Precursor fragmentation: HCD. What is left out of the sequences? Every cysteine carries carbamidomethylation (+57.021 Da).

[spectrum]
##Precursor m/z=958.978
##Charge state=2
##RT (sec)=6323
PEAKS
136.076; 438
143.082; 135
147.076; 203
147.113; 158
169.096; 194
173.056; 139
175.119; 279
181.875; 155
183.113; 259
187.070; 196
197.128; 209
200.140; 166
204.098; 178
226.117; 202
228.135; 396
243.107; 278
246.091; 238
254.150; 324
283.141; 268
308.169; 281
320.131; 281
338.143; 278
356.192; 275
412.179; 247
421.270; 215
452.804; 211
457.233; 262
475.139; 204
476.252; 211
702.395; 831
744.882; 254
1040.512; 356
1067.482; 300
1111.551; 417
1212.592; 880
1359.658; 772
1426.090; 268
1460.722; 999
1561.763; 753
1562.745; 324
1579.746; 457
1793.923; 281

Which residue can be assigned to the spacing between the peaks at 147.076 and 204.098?
The residue mass of glycine (G) is 57.021, which matches the gap of 57.022.

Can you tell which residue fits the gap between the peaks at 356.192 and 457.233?
The residue mass of threonine (T) is 101.048, which matches the gap of 101.041.

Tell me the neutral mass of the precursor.
The expression (m/z − 1.00728) × 2 evaluates to 1915.941 Da.

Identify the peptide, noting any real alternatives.
LNQTTFTATRPGVYYGQ
Estimated confidence: 99%

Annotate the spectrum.
136.076,immonium Y
147.076,y1
187.070,y2-17
200.140,a2
204.098,y2
228.135,b2
243.107,int. NQ
254.150,int. PGV
356.192,b3
457.233,b4
1040.512,y9
1111.551,y10
1212.592,y11
1359.658,y12
1460.722,y13
1561.763,y14

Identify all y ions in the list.
y1, y2, y9, y10, y11, y12, y13 and y14.

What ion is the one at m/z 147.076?
It is y1 at m/z 147.076: the last residue (Q), charge 1+.

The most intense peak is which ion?
The ion observed at m/z 1460.722 is y13. It represents the last 13 residues (TFTATRPGVYYGQ), charge 1+.